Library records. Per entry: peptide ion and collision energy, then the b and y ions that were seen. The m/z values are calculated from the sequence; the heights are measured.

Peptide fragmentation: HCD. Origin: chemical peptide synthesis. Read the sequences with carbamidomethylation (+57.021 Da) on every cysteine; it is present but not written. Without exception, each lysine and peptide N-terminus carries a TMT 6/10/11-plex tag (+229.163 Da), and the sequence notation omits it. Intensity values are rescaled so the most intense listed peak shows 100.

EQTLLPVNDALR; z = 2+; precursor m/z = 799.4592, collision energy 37
175.119 [64] <y1>
288.203 [7] <y2>
359.240 [81] <y3>
474.267 [8] <y4>
487.271 [34] <b2>
588.319 [61] <b3>
687.378 [3] <y6>
701.403 [88] <b4>
784.431 [59] <y7>
814.487 [100] <b5>
897.515 [22] <y8>
911.540 [3] <b6>
1010.608 [22] <b7>
1111.647 [17] <y10>
1124.651 [1] <b8>
1239.678 [26] <b9>
1310.715 [3] <b10>

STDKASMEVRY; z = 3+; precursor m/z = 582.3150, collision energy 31
182.081 [4] <y1>
317.202 [2] <b1>
437.251 [36] <y3>
445.771 [3] <b4(2+)>
481.290 [5] <b5(2+)>
524.806 [8] <b6(2+)>
533.277 [18] <b3>
566.293 [1] <y4>
590.326 [16] <b7(2+)>
606.834 [30] <y8(2+)>
654.847 [100] <b8(2+)>
664.348 [2] <y9(2+)>
704.381 [16] <b9(2+)>
714.871 [6] <y10(2+)>
784.366 [2] <y6>
855.403 [3] <y7>

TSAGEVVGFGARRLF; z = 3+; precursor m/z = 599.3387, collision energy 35
166.086 [5] <y1>
279.170 [2] <y2>
331.218 [9] <b1>
360.219 [3] <y6(2+)>
418.250 [6] <b2>
433.753 [3] <y7(2+)>
435.271 [6] <y3>
462.264 [6] <y8(2+)>
489.287 [11] <b3>
511.798 [5] <y9(2+)>
546.308 [21] <b4>
561.333 [32] <y10(2+)>
654.365 [5] <y12(2+)>
675.351 [100] <b5>
681.372 [5] <b12(2+)>
689.883 [8] <y13(2+)>
719.431 [3] <y6>
733.399 [13] <y14(2+)>
759.423 [6] <b13(2+)>
774.419 [54] <b6>
866.500 [2] <y7>
873.488 [7] <b7>
923.521 [7] <y8>
930.509 [9] <b8>
1022.589 [2] <y9>

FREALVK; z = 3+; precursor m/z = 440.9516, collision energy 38
238.176 [2] <y2(2+)>
267.173 [26] <b2(2+)>
331.695 [16] <b3(2+)>
367.213 [19] <b4(2+)>
376.276 [100] <y1>
377.239 [9] <b1>
423.755 [15] <b5(2+)>
472.808 [4] <y6(2+)>
473.290 [10] <b6(2+)>
475.344 [75] <y2>
533.340 [1] <b2>
588.428 [17] <y3>
659.465 [11] <y4>
662.382 [2] <b3>
733.419 [3] <b4>
788.508 [5] <y5>
846.503 [7] <b5>
945.572 [3] <b6>

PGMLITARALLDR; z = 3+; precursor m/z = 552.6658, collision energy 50
175.119 [100] <y1>
290.146 [6] <y2>
372.230 [1] <y6(2+)>
384.244 [41] <b2>
403.230 [6] <y3>
407.748 [1] <y7(2+)>
515.285 [76] <b3>
535.323 [7] <b8(2+)>
570.842 [2] <b9(2+)>
571.356 [3] <y10(2+)>
587.351 [14] <y5>
627.384 [3] <b10(2+)>
628.369 [36] <b4>
741.439 [13] <b12(2+)>
842.501 [3] <b6>
1253.760 [1] <b10>

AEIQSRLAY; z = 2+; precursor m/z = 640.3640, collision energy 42
182.081 [24] <y1>
253.118 [12] <y2>
301.207 [27] <b1>
430.250 [100] <b2>
457.766 [13] <b6(2+)>
514.309 [3] <b7(2+)>
522.303 [6] <y4>
543.334 [65] <b3>
609.336 [7] <y5>
671.393 [44] <b4>
737.394 [7] <y6>
758.425 [30] <b5>
850.478 [11] <y7>
914.526 [6] <b6>
979.521 [4] <y8>

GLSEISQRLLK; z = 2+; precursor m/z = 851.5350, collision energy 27
287.192 [13] <b1>
376.276 [100] <y1>
400.276 [36] <b2>
487.308 [23] <b3>
489.360 [14] <y2>
543.863 [31] <y7(2+)>
550.817 [8] <b8(2+)>
602.444 [20] <y3>
607.359 [11] <b9(2+)>
616.350 [41] <b4>
663.901 [49] <b10(2+)>
729.434 [26] <b5>
886.604 [14] <y5>
973.636 [27] <y6>
1086.720 [24] <y7>
1100.626 [14] <b8>
1302.794 [23] <y9>
1326.794 [24] <b10>